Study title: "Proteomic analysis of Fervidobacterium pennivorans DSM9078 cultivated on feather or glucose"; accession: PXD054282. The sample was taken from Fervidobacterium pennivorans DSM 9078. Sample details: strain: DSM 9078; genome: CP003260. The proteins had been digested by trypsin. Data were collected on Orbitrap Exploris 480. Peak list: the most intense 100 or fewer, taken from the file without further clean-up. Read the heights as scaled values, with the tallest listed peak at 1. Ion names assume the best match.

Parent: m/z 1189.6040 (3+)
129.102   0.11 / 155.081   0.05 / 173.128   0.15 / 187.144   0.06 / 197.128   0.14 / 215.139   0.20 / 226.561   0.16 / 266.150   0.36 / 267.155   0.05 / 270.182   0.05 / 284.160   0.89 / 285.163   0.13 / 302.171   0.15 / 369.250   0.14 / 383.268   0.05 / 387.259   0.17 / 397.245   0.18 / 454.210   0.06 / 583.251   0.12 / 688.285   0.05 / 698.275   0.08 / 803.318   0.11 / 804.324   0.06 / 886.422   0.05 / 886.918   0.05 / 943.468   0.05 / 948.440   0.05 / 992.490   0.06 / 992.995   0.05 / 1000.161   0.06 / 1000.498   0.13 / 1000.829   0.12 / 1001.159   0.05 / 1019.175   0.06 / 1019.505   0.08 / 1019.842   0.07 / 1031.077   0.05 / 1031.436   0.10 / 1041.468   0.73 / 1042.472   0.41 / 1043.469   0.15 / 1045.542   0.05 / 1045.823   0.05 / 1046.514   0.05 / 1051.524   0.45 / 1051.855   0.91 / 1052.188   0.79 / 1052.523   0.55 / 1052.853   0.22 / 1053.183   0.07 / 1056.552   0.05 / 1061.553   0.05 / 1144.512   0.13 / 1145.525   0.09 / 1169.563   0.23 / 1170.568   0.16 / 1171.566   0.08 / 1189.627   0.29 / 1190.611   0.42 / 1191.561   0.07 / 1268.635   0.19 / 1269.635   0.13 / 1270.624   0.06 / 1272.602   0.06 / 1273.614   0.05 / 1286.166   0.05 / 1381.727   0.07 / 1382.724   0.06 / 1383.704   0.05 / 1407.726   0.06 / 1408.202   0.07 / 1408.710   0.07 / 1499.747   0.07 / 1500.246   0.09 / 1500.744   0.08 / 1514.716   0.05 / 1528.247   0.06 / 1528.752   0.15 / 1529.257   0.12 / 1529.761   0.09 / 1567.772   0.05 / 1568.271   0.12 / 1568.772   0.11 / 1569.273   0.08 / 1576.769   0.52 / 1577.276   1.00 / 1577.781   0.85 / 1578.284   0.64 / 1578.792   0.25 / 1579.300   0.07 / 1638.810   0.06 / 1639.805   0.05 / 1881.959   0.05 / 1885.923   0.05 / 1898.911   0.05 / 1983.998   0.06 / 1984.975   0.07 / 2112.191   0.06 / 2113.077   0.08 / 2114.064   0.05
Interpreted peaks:
| m/z | ion |
|---|---|
| 454.210 | y3+ +C[Carbamidomethyl]FK |
| 583.251 | y4+ +E |
| 698.275 | y5+ +D |
| 1041.468 | y8+ +PFV |
| 1169.563 | y9+ +K |
| 1268.635 | y10+ +V |
| 1381.727 | y11+ +I |
| 1638.810 | y13+ +EQ |
| 1061.553 | y17++ |
| 1407.726 | y23++ |
| 1499.747 | y25++ +PS |
| 1528.247 | y26++ +G |
| 1576.769 | y27++ +P |
| 215.139 | b2+ +LT |
| 302.171 | b3+ +S |
| 129.102 | y1-H2O+ |
| 1567.772 | y27-H2O++ |
| 1568.271 | y27-NH3++ |
| 197.128 | b2-H2O+ |
| 284.160 | b3-H2O+ |
| 397.245 | b4-H2O+ |
| 187.144 | a2+ |
| 155.081 | int PG |
| 285.163 | b3-H2O+ M+1 |
| 1042.472 | y8+ M+1 |
| 1043.469 | y8+ M+2 |
| 1170.568 | y9+ M+1 |
| 1171.566 | y9+ M+2 |
| 1269.635 | y10+ M+1 |
| 1382.724 | y11+ M+1 |
| 1500.246 | y25++ M+1 |
| 1500.744 | y25++ M+2 |
| 1528.752 | y26++ M+1 |
| 1529.257 | y26++ M+2 |
| 1529.761 | y26++ M+3 |
| 1568.772 | y27-NH3++ M+1 |
| 1569.273 | y27-NH3++ M+2 |
| 1577.276 | y27++ M+1 |
| 1577.781 | y27++ M+2 |
| 1578.284 | y27++ M+3 |
| 1639.805 | y13+ M+1 |
Assignment: LTSIPGPSGYEDEVLKEIEQIVKPFVDEC[Carbamidomethyl]FK
Probability: 0.99
Mods: carbamidomethylation on C29
Elemental formula: C162H252N36O52S
Error: -0.0 ppm
Intensity explained: 52%
Backbone bonds with an ion: 15 of 30
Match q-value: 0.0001
From protein: Peptidase family protein (Ferpe_1345, H9UD29)
Location: 17-47
Organism: Fervidobacterium pennivorans
Precursor neutral mass: 3565.790 Da
Order taken from the database: L1-T2, P7-S8, G9-V14, L15-I18, E19-Q20, P24-V26, C29-K31